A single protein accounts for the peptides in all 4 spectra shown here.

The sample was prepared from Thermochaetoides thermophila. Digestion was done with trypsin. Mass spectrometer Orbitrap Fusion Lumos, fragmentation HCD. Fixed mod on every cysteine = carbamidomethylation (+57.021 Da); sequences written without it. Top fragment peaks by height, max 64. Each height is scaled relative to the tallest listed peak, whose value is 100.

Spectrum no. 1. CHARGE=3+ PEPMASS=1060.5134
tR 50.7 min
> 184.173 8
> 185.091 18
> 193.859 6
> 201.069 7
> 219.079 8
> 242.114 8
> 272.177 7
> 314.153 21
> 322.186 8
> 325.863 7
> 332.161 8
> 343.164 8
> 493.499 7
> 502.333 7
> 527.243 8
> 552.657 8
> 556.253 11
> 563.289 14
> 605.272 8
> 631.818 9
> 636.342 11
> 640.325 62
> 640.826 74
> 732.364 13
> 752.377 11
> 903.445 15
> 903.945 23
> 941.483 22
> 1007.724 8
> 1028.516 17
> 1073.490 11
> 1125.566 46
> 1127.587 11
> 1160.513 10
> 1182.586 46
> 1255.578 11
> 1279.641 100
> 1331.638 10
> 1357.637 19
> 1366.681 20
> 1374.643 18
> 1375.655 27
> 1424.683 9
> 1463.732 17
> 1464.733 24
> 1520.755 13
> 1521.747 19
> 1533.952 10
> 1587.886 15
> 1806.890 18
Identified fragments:
mz,ion
185.09,int SP
201.07,b2-H2O
219.08,b2
242.11,int GPS
314.15,b3-H2O
322.19,y2
332.16,b3
527.24,int PSTGPS
556.25,int PFSHS
563.29,y10++
605.27,b5
631.82,y12-NH3++
636.34,y5
640.33,y12++
640.83,y12++ M+1
732.36,y14++
752.38,y15-NH3++
903.45,y18++
903.95,y18++ M+1
941.48,y8
1028.52,y9
1073.49,b9
1125.57,y10
1160.51,b10
1182.59,y11
1255.58,b11-H2O
1279.64,y12
1331.64,y26++
1366.68,y13
1374.64,b12
1375.66,b12 M+1
1424.68,y27++
1463.73,y14
1464.73,y14 M+1
1520.76,y15
1521.75,y15 M+1
Leading candidate: MSLWSPFSHSITPSTGPSPGPSGTFNSLFR (confidence 99%)

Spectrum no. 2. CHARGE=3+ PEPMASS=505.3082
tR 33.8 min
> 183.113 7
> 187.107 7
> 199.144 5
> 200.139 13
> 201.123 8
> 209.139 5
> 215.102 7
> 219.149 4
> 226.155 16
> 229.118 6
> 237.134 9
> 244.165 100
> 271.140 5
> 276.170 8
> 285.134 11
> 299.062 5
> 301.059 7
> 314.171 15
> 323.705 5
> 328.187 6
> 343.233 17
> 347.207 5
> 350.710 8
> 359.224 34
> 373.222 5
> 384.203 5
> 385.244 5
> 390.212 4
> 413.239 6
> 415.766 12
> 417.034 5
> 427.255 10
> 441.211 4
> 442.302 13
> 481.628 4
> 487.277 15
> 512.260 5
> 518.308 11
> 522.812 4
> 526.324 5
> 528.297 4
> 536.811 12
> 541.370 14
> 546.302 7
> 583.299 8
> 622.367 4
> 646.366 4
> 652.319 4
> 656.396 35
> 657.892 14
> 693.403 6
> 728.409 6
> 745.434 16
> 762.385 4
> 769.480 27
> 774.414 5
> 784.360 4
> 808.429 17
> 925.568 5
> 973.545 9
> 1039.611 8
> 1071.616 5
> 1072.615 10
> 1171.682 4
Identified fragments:
mz,ion
183.11,b2-NH3
187.11,int DV-CO
199.14,int VV
200.14,b2
201.12,int LD-CO
215.10,int DV
226.16,y2-H2O
229.12,int LD
244.17,y2
271.14,int NGV
276.17,int KF
314.17,int DVV
328.19,int VLD
343.23,y3
347.21,b3
373.22,b7++
385.24,y7++
390.21,int FKN
413.24,int DVVV
427.26,int VLDV
442.30,y4
481.63,y13+++
487.28,b9++
518.31,int KFKN
528.30,b10-NH3++
536.81,b10++
541.37,y5
646.37,b6
656.40,y6
657.89,y12++
728.41,b7-NH3
745.43,b7
769.48,y7
925.57,y9
973.55,b9
1039.61,y10
1072.62,b10
1171.68,b11
Leading candidate: AKFKNGVLDVVVPK (confidence 99%)

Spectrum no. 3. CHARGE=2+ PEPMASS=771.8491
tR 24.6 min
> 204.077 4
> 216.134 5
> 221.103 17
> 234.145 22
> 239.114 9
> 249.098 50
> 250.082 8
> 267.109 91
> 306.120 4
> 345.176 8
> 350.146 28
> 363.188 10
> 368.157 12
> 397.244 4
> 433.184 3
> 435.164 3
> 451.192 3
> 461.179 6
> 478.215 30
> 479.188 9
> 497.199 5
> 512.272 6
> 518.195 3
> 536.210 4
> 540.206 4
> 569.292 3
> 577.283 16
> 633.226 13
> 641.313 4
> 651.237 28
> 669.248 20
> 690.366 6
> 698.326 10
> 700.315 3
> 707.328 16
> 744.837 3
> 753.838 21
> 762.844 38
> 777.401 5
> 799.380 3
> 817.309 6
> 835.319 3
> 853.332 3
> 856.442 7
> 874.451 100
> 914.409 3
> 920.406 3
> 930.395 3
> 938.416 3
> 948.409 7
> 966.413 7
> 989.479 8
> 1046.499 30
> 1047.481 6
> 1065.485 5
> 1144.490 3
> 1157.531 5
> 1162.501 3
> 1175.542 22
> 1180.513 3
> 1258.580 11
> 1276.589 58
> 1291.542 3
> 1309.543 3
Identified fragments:
mz,ion
216.13,y2-H2O
234.15,y2
239.11,a2
249.10,b2-H2O
267.11,b2
345.18,y3-H2O
350.15,b3-H2O
363.19,y3
368.16,b3
397.24,int PSLV
478.22,y4
479.19,b4-H2O
497.20,b4
512.27,int PSLVD
536.21,b5-H2O
577.28,y5
641.31,int PSLVDE
651.24,b6-H2O
669.25,b6
690.37,y6
698.33,y13-H2O++
707.33,y13++
762.84,prec-H2O++
777.40,y7
835.32,b8-H2O
853.33,b8
856.44,y8-H2O
874.45,y8
938.42,a9
948.41,b9-H2O
966.41,b9
989.48,y9
1046.50,y10
1047.48,b10-H2O
1065.49,b10
1157.53,y11-H2O
1162.50,b11-H2O
1175.54,y11
1180.51,b11
1258.58,y12-H2O
1276.59,y12
1291.54,b12-H2O
1309.54,b12
Leading candidate: EHTEGDPSLVDESK (confidence 99%)

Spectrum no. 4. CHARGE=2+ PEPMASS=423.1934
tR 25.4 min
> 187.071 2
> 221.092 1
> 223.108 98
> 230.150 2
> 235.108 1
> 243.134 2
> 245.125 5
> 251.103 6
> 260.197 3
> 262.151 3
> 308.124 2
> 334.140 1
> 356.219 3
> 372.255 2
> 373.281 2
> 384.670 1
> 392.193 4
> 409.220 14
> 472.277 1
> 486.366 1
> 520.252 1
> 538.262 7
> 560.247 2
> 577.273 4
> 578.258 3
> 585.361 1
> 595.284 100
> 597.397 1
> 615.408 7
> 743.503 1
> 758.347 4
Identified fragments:
mz,ion
187.07,int GE
221.09,int YG
223.11,a2
235.11,int FS
245.13,y2-NH3
251.10,b2
262.15,y2
308.12,b3
334.14,int GEF
392.19,y3-NH3
409.22,y3
520.25,y4-H2O
538.26,y4
577.27,y5-H2O
578.26,y5-NH3
595.28,y5
758.35,y6
Leading candidate: SYGEFSR (confidence 99%)

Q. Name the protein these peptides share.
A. Putative heat shock protein (CTHT_0042100, G0SAF6, Chaetomium thermophilum).

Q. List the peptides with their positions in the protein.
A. MSLWSPFSHSITPSTGPSPGPSGTFNSLFR (1-30), EHTEGDPSLVDESK (105-118), SYGEFSR (148-154), AKFKNGVLDVVVPK (169-182).

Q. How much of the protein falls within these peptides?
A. They cover 65 of 196 residues (33%).